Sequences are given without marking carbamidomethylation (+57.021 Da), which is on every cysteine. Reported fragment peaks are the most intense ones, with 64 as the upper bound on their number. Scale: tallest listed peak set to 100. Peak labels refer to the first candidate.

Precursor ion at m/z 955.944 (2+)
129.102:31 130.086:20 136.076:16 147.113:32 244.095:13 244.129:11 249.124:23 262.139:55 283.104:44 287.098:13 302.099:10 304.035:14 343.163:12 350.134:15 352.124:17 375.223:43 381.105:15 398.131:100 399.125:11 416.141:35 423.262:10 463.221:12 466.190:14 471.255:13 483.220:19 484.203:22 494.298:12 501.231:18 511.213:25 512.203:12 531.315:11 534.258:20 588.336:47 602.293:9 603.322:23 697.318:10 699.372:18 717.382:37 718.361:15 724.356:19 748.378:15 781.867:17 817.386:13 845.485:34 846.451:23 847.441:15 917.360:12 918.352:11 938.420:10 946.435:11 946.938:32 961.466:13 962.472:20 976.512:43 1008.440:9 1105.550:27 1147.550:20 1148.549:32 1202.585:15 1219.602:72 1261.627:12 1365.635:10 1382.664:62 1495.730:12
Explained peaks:
147.113 y1+ +K
262.139 y2+ +D
375.223 y3+ +L
531.315 y5+ +GV
588.336 y6+ +G
717.382 y7+ +E
845.485 y8+ +K
976.512 y9+ +M
1105.550 y10+ +E
1219.602 y11+ +N
1382.664 y12+ +Y
1495.730 y13+ +L
748.378 y13++
416.141 b4+
129.102 y1-H2O+
130.086 y1-NH3+
244.129 y2-H2O+
699.372 y7-H2O+
1202.585 y11-NH3+
1365.635 y12-NH3+
283.104 b3-H2O+
398.131 b4-H2O+
511.213 b5-H2O+
512.203 b5-NH3+
917.360 b8-H2O+
918.352 b8-NH3+
946.938 parent-H2O++
244.095 int(NE)
287.098 int(GND)
343.163 int(NDL)
136.076 immonium Y
Putative peptide: EGNDLYNEMKEGGVLDK (0.99)
Modified residues: none; Elemental formula: C80H127N21O31S; Calculated mass: 1909.8728 Da; Matched intensity: 64%; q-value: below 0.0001

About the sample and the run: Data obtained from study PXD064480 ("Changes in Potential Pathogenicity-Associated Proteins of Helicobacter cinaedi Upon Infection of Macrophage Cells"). The sample derives from Helicobacter cinaedi CCUG 18818 = ATCC BAA-847. Sample details: strain: ATCC BAA-847. The digesting enzyme was trypsin. Acquisition was done on Q Exactive HF.